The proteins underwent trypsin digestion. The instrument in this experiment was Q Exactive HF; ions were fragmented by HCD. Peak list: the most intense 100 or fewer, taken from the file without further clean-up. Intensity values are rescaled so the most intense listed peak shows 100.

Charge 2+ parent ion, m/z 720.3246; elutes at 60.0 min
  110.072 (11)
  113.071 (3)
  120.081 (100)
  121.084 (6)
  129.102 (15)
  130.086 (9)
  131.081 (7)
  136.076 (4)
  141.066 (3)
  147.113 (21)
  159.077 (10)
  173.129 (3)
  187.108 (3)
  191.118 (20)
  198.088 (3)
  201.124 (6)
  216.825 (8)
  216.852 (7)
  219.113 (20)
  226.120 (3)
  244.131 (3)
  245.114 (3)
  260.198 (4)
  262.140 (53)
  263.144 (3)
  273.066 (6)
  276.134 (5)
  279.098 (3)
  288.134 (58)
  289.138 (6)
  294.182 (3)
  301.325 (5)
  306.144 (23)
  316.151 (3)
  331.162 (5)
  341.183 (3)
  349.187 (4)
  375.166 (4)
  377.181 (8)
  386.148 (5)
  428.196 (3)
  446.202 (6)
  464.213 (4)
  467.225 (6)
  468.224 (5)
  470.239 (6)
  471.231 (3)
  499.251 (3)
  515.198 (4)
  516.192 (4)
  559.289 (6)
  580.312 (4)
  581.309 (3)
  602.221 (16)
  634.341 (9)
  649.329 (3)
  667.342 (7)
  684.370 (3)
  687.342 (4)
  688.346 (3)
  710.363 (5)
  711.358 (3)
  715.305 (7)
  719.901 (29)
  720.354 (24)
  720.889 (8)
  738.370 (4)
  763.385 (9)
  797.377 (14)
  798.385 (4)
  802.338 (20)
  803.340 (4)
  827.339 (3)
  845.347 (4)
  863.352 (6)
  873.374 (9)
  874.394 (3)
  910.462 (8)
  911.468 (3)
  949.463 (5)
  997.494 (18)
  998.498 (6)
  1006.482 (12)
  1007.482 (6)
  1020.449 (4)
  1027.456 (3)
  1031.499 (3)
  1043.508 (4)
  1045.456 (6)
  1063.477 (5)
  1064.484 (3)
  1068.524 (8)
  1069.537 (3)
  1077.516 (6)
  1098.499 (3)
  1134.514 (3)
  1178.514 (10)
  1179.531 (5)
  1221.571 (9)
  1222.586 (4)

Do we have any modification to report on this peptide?
Yes, it has dioxidation on C11.

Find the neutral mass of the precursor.
Take the m/z, subtract 1.00728, multiply what remains by 2, and you get 1438.635 Da.

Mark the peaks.
147.113 (y1); 262.140 (y2); 863.352 (y7); 1063.477 (y9); 1134.514 (y10); 159.077 (b2); 306.144 (b3); 377.181 (b4); 464.213 (b5); 1043.508 (b10); 1178.514 (b11); 129.102 (y1-H2O); 130.086 (y1-NH3); 244.131 (y2-H2O); 245.114 (y2-NH3); 516.192 (y4-H2O); 845.347 (y7-H2O); 1045.456 (y9-H2O); 141.066 (b2-H2O); 288.134 (b3-H2O); 446.202 (b5-H2O); 559.289 (b6-H2O); 131.081 (a2); 349.187 (a4); 173.129 (internal SL-CO); 191.118 (internal FA-CO); 201.124 (internal SL); 219.113 (internal FA); 273.066 (internal HC(+31.99)); 386.148 (internal LHC(+31.99)); 467.225 (internal SELH); 110.072 (imm. H); 120.081 (imm. F); 121.084 (imm. F isotope); 263.144 (y2 isotope); 289.138 (b3-H2O isotope); 1064.484 (y9 isotope)

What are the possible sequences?
GTFASLSELHC(+31.99)DK
Probability: 0.90